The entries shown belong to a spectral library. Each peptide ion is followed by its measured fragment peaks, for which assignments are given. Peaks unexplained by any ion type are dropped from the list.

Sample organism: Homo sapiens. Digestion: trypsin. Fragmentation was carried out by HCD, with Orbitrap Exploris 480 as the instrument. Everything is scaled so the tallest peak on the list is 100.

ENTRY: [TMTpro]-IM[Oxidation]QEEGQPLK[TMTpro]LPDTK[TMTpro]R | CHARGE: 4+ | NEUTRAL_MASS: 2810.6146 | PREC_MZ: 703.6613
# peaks
175.119 (60) <y1>
305.215 (91) <intact tag>
354.738 (33) <y3++>
390.304 (72) <a1>
418.299 (100) <b1>
501.336 (28) <b2-CH4SO>
565.334 (40) <b2>
629.396 (19) <b3-CH4SO>
649.384 (69) <internal DTK[TMTpro]>
687.661 (13) <precursor-CH4SO++++>
687.912 (11) <precursor-CH4SO++++ isotope>
693.393 (23) <b3>
708.469 (37) <y3>
758.437 (14) <b4-CH4SO>
822.432 (13) <b4>
838.540 (49) <y9++>
887.478 (12) <b5-CH4SO>
903.520 (18) <y5-NH3>
920.550 (46) <y5>
944.497 (15) <b6-CH4SO>
1033.631 (24) <y6>
1072.560 (18) <b7-CH4SO>
Confidence: 99%